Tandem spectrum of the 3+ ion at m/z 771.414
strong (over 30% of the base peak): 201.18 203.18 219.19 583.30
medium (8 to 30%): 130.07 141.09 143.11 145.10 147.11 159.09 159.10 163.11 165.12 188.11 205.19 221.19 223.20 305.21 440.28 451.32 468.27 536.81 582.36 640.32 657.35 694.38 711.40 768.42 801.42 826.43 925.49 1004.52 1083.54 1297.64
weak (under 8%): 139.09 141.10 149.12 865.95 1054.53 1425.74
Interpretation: [iTRAQ8plex]-YDGK[iTRAQ8plex]WEVDEMK[iTRAQ8plex]
Estimated confidence: 99%
Modified residues: an iTRAQ 8-plex tag on the N-terminus, an iTRAQ 8-plex tag on K4 and an iTRAQ 8-plex tag on K11
Monoisotopic mass: 2311.2286 Da
Bond coverage: 10 of 10
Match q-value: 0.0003
Precursor neutral mass: 2311.220 Da
Annotated peaks: 159.09: W immonium, 305.21: cleaved tag, 440.28: a1, 451.32: y1, 468.27: b1, 536.81: b4²⁺, 582.36: y2, 583.30: b2, 640.32: b3, 694.38: b6²⁺, 711.40: y3, 801.42: b8²⁺, 826.43: y4, 865.95: b9²⁺, 925.49: y5, 1054.53: y6

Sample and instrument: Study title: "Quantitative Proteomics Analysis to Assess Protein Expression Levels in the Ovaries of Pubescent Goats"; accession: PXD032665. The sample analysed here came from Capra hircus. The protein sample was treated with trypsin for digestion. Mass spectrometer used: Q Exactive HF.